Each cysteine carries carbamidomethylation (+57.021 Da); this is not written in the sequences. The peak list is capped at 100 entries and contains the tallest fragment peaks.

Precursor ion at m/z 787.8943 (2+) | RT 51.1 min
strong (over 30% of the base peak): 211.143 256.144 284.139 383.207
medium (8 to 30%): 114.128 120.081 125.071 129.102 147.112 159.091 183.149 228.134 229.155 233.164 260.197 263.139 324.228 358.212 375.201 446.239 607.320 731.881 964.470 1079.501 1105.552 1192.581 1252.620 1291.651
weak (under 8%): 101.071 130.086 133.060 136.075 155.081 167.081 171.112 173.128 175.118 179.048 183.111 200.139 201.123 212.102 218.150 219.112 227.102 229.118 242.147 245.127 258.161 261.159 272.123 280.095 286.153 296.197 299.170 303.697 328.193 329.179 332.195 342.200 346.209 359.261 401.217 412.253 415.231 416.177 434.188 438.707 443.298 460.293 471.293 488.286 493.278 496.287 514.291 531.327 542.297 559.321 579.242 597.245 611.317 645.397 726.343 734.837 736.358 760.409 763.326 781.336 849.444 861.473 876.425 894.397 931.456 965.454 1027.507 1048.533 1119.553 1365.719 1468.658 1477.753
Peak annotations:
  147.112 y1 +K
  218.150 y2 +A
  346.209 y3 +Q
  493.278 y4 +F
  607.320 y5 +N
  736.358 y6 +E
  849.444 y7 +L
  964.470 y8 +D
  1079.501 y9 +D
  1192.581 y10 +I
  1291.651 y11 +V
  284.139 b2 +PW
  383.207 b3 +V
  496.287 b4 +I
  611.317 b5 +D
  726.343 b6 +D
  129.102 y1-H2O
  130.086 y1-NH3
  200.139 y2-H2O
  201.123 y2-NH3
  329.179 y3-NH3
  256.144 a2
  229.118 int. ID
  258.161 int. WV-CO
  286.153 int. WV
  101.071 Imm-Q
  120.081 Imm-F
  159.091 Imm-W
Rank 1: PWVIDDLENFQAK
Est. probability: 99%
Formula: C73H107N17O22
Neutral mass: 1573.774 Da
Residues the ladder does not order: P1-W2

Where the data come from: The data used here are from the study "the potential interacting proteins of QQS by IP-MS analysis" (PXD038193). The material is from Arabidopsis thaliana. Proteins were cut into peptides with trypsin. Fragmentation: HCD; instrument: LTQ.